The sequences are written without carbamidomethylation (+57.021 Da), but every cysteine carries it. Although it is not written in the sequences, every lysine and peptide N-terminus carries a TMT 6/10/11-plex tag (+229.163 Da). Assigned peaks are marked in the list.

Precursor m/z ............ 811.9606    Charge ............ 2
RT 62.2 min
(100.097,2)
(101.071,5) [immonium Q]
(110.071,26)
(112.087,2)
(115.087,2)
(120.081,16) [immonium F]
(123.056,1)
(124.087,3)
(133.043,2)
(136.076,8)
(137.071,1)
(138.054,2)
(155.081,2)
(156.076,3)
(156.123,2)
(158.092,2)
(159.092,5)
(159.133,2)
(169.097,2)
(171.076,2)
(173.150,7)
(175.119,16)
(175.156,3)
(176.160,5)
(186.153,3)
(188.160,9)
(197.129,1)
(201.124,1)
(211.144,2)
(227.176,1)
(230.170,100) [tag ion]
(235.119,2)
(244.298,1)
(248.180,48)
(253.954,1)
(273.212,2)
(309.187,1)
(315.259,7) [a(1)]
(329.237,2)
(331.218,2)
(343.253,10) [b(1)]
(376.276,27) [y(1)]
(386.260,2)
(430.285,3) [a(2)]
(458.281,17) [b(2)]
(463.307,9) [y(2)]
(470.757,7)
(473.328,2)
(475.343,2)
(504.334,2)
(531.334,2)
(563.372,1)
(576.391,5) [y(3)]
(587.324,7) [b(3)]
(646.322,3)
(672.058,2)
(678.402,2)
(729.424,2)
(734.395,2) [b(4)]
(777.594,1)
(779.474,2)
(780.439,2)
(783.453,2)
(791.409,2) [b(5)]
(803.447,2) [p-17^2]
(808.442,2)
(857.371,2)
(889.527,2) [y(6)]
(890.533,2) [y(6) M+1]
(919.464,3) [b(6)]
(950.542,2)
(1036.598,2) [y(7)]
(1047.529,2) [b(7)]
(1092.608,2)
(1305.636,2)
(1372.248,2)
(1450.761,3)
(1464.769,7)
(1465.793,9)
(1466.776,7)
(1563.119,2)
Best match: LDEFGQQLSK (confidence 99%)
Modified residues: only the fixed ones; Formula: C67[13C]8H121N15[15N]2O22; Precursor error: -0.9 ppm; Bonds covered: 9 of 9; Order not fixed by the main ion series: none

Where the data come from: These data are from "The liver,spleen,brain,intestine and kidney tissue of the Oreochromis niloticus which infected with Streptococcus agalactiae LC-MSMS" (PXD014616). Material from Oreochromis niloticus niloticus was analysed. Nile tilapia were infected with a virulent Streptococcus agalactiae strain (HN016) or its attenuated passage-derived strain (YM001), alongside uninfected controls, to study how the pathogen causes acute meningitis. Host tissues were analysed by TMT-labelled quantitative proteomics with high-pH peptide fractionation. Recorded for this sample: fraction: 10. Digest: trypsin. Measured on Q Exactive (HCD).